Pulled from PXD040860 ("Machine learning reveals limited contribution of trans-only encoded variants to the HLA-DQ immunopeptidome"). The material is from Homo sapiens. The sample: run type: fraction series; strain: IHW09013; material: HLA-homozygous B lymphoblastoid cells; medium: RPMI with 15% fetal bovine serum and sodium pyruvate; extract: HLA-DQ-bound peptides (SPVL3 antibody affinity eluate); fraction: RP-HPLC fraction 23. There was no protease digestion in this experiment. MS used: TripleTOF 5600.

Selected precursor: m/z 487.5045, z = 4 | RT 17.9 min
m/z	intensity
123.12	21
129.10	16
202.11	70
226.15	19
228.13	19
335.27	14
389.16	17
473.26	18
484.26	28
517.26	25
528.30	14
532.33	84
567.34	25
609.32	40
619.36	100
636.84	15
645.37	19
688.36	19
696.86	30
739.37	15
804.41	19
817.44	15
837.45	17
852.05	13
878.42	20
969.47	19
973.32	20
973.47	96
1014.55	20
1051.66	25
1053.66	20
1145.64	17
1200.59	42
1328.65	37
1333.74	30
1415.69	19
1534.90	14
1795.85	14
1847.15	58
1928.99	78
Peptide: NPKGSACSRIWQSPRFI (confidence 90%)
Modifications: none
Monoisotopic mass: 1945.9945 Da
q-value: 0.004
From protein: B-cell antigen receptor complex-associated protein beta chain (CD79B, P40259)
Residues: 37-53
Taxon: Homo sapiens
Precursor neutral mass: 1945.989 Da
Fragment assignments: 532.33 (y4) | 619.36 (y5) | 645.37 (y10++) | 696.86 (y11++) | 804.41 (y14++) | 484.26 (b5) | 1200.59 (b11) | 1328.65 (b12) | 1415.69 (b13) | 636.84 (y10-NH3++) | 688.36 (y11-NH3++)